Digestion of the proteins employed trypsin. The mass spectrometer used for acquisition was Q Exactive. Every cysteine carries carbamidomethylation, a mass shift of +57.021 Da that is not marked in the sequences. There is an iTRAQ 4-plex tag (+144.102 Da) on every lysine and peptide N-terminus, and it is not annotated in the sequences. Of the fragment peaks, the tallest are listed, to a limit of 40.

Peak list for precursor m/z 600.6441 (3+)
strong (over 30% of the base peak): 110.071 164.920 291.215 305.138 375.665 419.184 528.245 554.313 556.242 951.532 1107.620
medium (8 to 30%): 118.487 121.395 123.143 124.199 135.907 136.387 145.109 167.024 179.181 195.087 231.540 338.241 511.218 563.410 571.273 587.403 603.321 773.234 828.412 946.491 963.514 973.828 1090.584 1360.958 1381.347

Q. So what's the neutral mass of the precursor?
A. From (m/z − 1.00728) × 3 we get 1798.910 Da.

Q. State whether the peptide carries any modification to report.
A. Negative.

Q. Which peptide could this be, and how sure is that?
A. CNHHGVCNNKK (confidence 99%)

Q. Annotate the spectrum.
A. 110.071 -> immonium H | 145.109 -> cleaved tag | 195.087 -> int HG | 291.215 -> y_1 | 305.138 -> b_1 | 375.665 -> b_5++ | 419.184 -> b_2 | 528.245 -> a_3 | 554.313 -> y_7++ | 556.242 -> b_3 | 563.410 -> y_2 | 951.532 -> y_5 | 1090.584 -> y_7-NH3 | 1107.620 -> y_7

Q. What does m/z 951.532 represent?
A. Peak at m/z 951.532, assigned y_5: the last 5 residues (CNNKK), charge 1+.

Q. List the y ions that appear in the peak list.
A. y1, y2, y5 and y7.

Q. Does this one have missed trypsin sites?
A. 1: after K10.